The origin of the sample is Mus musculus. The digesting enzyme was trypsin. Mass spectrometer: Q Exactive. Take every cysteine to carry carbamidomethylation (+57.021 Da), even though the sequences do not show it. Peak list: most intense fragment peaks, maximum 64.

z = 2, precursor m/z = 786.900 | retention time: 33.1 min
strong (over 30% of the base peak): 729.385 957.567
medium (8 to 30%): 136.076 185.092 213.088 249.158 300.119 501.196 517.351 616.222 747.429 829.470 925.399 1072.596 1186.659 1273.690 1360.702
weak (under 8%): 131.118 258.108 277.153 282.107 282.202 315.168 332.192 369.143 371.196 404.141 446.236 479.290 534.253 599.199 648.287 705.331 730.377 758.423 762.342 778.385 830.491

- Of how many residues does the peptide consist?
  Its length is 14 residues.

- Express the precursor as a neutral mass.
  Result 1571.785 Da; calc: (m/z − 1.00728) × 2.

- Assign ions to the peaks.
  957.57 (y8+) | 729.39 (y13++) | 501.20 (b5+) | 747.43 (y6+) | 213.09 (b2+) | 616.22 (b6+) | 1186.66 (y10+) | 185.09 (a2+) | 517.35 (y4+) | 1360.70 (y12+) | 300.12 (b3+) | 1273.69 (y11+) | 1072.60 (y9+) | 599.20 (b6-NH3+) | 778.39 (prec-NH3++) | 705.33 (b13-NH3++) | 282.11 (b3-H2O+) | 479.29 (y8++) | 404.14 (internal SSND) | 369.14 (b4-H2O+)

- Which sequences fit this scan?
  1) DPSSNDPLTETIRK [99%]

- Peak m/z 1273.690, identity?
  The signal at m/z 1273.690 corresponds to y11+, namely the last 11 residues (SNDPLTETIRK), charge 1+.